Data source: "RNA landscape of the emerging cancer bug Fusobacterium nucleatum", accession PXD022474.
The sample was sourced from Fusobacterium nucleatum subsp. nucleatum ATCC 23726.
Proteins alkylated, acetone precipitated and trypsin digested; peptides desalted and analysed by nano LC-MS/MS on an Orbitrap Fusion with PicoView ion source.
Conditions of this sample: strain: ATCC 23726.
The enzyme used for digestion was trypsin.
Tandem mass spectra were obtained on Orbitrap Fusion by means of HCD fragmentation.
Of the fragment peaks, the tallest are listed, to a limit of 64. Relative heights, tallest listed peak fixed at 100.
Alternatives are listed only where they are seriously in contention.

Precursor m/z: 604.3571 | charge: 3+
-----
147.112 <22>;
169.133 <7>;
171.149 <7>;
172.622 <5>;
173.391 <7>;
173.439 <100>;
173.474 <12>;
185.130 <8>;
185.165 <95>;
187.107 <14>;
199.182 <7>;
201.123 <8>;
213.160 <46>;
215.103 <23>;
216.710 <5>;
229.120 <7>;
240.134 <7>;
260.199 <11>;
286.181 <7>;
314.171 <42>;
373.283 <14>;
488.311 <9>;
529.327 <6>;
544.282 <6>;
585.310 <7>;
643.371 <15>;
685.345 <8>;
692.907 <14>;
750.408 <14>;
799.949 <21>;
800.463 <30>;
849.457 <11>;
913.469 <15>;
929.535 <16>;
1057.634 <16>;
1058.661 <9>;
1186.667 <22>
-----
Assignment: IVVDVVEKENVVDLLK, 0.99
Molecular formula: C82H143N19O26 | Monoisotopic mass: 1810.0452 Da | Precursor mass error: +2.4 ppm | Intensity explained: 61% | Bond coverage: 11 of 15 | From protein: Outer membrane protein, OMP85 family (HMPREF0397_1768, D5REY3) | Residues: 92-107 | Precursor neutral mass: 1810.049 Da | Residues whose order the peaks leave open: I1-V2, E9-V12
Peaks accounted for: 147.112 = y1; 185.165 = a2; 187.107 = internal VD-CO; 201.123 = internal VE-CO; 213.160 = b2; 215.103 = internal VD; 229.120 = internal VE; 260.199 = y2; 314.171 = internal VVD; 373.283 = y3; 488.311 = y4; 643.371 = y11^2+; 692.907 = y12^2+; 750.408 = y13^2+; 799.949 = y14^2+; 929.535 = y8; 1057.634 = y9; 1186.667 = y10